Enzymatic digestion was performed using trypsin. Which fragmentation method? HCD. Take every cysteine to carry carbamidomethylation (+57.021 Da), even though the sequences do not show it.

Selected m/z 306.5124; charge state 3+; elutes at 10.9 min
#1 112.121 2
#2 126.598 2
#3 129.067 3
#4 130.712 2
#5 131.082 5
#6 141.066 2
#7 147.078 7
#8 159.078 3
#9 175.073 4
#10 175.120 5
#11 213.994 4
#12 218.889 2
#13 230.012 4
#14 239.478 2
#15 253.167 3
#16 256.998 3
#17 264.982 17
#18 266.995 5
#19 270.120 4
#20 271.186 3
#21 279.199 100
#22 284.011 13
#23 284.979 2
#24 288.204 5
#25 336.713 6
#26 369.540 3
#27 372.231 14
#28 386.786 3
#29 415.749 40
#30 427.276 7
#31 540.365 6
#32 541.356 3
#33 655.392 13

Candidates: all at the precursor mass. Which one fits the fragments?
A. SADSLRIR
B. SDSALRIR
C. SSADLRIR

(C)
Series b and y, matched ions: 5 for A, 4 for B and 7 for C.

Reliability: 99%
Interpreted peaks: y1 175.120; y2 288.204; y4(2+) 279.199; y5(2+) 336.713; y6(2+) 372.231; y7(2+) 415.749; b2 175.073; y3-17 427.276; y4-17 540.365; y5-17 655.392; a2 147.078; SA-28 internal 131.082; SA-18 internal 141.066; SA internal 159.078